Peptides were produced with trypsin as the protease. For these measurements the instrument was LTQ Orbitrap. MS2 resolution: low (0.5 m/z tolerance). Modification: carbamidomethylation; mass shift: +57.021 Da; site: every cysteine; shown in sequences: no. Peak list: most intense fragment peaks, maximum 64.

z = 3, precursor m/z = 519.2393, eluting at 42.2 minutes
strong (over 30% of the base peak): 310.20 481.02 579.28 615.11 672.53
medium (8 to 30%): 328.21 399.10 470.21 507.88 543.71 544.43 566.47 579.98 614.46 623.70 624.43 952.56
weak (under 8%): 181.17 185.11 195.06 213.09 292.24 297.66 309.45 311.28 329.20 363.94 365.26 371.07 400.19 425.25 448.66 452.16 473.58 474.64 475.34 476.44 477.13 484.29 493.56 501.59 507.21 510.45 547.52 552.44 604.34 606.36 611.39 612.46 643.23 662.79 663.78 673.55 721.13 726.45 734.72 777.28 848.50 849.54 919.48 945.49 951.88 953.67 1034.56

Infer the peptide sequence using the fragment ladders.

Precursor: m/z 519.2393; charge: 3+; neutral mass: 1554.696 Da.

From a start of water plus a proton (19.018), the y ions read from the C-terminal end:
y ion 181.17: +162.15 = an unassigned stretch
y ion 310.20: +129.03 = E
y ion 425.25: +115.05 = D
y ion 611.39: +186.14 = W
y ion 726.45: +115.06 = D
y ion 952.56: +226.11 = a gap that may be E + P, or L/I + L/I (this step gives no order)
Remaining mass between the last y ion and MH+: 603.14 = an unassigned stretch

Beginning at a proton (1.007), read the b ions from the N-terminus:
b2 213.09: +212.08 = a gap that may be D + P, or L/I + V (this step gives no order)
b3 328.21: +115.12 = D
b4 399.10: +70.89 = A
b5 470.21: +71.11 = A
b ion 604.34: +134.13 = an unassigned stretch
b ion 945.49: +341.15 = an unassigned stretch

Putting the steps together: [212.08 Da]DAA[134.13 Da][226.11 Da]DWDE[162.15 Da]. This is not a full sequence.

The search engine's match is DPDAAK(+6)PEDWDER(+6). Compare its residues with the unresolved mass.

- DP: calculated 212.080, observed 212.08
- K(+6): calculated 134.115, observed 134.13
- PE: calculated 226.095, observed 226.11
- R(+6): calculated 162.121, observed 162.15
Its calculated mass is 1554.699 Da, and the precursor gives 1554.696.

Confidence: 99%
Annotation: {"181.17": "y1", "310.20": "y2", "425.25": "y3", "611.39": "y4", "726.45": "y5", "952.56": "y7", "543.71": "y8^2", "579.28": "y9^2", "615.11": "y10^2", "672.53": "y11^2", "481.02": "y12^3", "213.09": "b2", "328.21": "b3", "399.10": "b4", "470.21": "b5", "604.34": "b6", "945.49": "b9", "566.47": "b10^2", "623.70": "b11^2", "292.24": "y2-H2O", "195.06": "b2-H2O", "185.11": "a2", "400.19": "b4 13C", "953.67": "y7 13C"}